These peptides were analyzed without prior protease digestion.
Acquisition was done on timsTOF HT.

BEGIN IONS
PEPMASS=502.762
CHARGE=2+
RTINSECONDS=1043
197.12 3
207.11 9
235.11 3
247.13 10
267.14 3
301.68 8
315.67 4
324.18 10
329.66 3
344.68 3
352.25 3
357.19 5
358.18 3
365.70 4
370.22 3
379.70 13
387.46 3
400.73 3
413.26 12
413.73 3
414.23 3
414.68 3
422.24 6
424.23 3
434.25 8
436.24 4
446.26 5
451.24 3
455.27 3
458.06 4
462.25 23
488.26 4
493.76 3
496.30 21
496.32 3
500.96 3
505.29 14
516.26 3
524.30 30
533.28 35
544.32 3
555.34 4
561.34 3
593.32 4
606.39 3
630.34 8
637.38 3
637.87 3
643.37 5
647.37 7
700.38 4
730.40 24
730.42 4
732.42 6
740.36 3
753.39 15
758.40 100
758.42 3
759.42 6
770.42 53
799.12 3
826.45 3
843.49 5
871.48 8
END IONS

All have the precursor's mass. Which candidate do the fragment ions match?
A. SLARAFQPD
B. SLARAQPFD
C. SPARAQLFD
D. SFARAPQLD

The answer is D. The b and y ions that match come to 2 for A, 2 for B, 2 for C and 12 for D.

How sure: 99%
Annotation: {"247.13": "y2", "770.42": "y7", "235.11": "b2", "462.25": "b4", "533.28": "b5", "267.14": "b5++", "630.34": "b6", "315.67": "b6++", "758.40": "b7", "379.70": "b7++", "871.48": "b8", "436.24": "b8++", "753.39": "y7-NH3", "516.26": "b5-NH3", "207.11": "a2", "434.25": "a4", "505.29": "a5", "730.40": "a7", "493.76": "precursor-H2O++"}